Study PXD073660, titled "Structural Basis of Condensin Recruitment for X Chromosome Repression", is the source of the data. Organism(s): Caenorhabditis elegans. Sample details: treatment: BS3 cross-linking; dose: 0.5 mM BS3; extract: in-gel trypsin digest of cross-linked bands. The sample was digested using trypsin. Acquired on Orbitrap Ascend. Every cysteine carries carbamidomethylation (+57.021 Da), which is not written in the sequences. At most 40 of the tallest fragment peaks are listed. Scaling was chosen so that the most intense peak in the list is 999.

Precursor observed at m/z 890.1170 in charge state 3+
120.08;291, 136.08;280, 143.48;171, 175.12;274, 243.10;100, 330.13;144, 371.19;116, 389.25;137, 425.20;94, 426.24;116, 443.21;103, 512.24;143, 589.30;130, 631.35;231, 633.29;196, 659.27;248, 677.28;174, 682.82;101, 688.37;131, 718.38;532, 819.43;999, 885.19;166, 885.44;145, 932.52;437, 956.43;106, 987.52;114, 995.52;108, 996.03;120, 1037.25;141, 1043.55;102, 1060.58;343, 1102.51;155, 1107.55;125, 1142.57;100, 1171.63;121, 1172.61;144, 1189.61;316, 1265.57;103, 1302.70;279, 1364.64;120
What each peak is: 175.12 (y1 +R) | 389.25 (y3 +TL) | 631.35 (y5 +NQ) | 718.38 (y6 +S) | 819.43 (y7 +T) | 932.52 (y8 +L) | 1060.58 (y9 +Q) | 1189.61 (y10 +E) | 1302.70 (y11 +L) | 1043.55 (y9-NH3) | 371.19 (internal LEQ) | 426.24 (internal PSIQ) | 589.30 (internal PSIQY) | 688.37 (internal PSIQYV) | 136.08 (immonium Y)
Shortlist:
1. [Dimethyl]-TDSLSM[Oxidation]PSIQYVLEQLTSNQTLR	possible, 40%